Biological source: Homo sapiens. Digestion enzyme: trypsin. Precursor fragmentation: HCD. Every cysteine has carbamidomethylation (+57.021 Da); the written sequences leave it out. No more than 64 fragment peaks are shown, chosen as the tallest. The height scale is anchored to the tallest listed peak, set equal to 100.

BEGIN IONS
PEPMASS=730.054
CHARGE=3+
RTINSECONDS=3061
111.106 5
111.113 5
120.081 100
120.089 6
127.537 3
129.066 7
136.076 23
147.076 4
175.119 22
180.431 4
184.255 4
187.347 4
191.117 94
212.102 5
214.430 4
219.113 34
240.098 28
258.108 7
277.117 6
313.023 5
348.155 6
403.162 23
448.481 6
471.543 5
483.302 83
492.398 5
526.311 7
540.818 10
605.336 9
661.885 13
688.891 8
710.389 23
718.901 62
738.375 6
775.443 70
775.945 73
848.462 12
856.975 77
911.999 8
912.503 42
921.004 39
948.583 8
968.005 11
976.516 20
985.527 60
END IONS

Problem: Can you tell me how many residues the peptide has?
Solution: Residue count: 18.

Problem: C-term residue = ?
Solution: The residue is arginine (R).

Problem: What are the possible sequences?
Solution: AFEQYLNLEDGRLLTHLR
Estimated probability: 99%
Not ruled out: none

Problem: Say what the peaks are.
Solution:
m/z 120.081: immonium F
m/z 191.117: a2
m/z 483.302: y8(2+)
m/z 856.975: y14(2+)
m/z 775.945: y13(2+)+i
m/z 775.443: y13(2+)
m/z 718.901: y12(2+)
m/z 985.527: y16(2+)
m/z 921.004: y15(2+)
m/z 219.113: b2
m/z 240.098: int EQ-H2O
m/z 710.389: y12-NH3(2+)
m/z 136.076: immonium Y
m/z 175.119: y1
m/z 976.516: y16-H2O(2+)
m/z 661.885: y11(2+)
m/z 848.462: y14-NH3(2+)
m/z 540.818: y9(2+)
m/z 605.336: y10(2+)
m/z 911.999: y15-H2O(2+)
m/z 526.311: y4
m/z 258.108: int EQ
m/z 348.155: b3
m/z 277.117: int FE

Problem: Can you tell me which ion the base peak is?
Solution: For m/z 120.081, the assignment is immonium F: the immonium ion of phenylalanine.

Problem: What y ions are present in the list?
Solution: y1, y4, y8, y9, y10, y11, y12, y13, y14, y15 and y16.